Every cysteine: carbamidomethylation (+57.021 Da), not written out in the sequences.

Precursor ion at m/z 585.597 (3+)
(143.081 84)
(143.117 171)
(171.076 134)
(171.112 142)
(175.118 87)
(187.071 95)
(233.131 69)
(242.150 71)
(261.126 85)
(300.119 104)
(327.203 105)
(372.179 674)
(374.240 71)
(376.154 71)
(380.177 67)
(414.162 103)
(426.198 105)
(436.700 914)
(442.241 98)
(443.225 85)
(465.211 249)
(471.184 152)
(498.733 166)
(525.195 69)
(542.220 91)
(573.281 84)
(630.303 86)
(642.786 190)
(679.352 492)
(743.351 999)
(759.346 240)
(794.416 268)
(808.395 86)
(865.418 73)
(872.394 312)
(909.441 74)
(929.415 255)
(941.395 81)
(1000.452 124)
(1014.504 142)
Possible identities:
- GENGLP(ox)GENGAP(ox)GPM(ox)GPR, 20%
- GENGLP(ox)GENGAP(ox)GP(ox)MGPR, 10%
- GENGLP(ox)GENGAP(ox)GPMGP(ox)R, 5%
Positional isomers that this scan does not fully resolve.
Peaks accounted for (best match):
- 175.12: y1
- 573.28: y5
- 630.30: y6
- 743.35: y7
- 372.18: y7^2
- 642.79: y13^2
- 187.07: b2
- 941.40: b10
- 679.35: y7-64
- 300.12: int P(ox)GE
- 414.16: int P(ox)GEN
- 471.18: int P(ox)GENG
- 542.22: int P(ox)GENGA

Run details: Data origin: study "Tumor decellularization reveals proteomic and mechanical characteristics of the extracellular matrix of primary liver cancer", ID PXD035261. Material from Homo sapiens was analysed. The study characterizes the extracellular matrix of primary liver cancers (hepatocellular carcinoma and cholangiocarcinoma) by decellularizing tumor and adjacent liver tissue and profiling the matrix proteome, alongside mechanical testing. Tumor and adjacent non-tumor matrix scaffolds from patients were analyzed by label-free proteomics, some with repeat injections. Proteins were proteolysed with trypsin. Fragmentation was carried out by HCD, with Orbitrap Fusion Lumos as the instrument.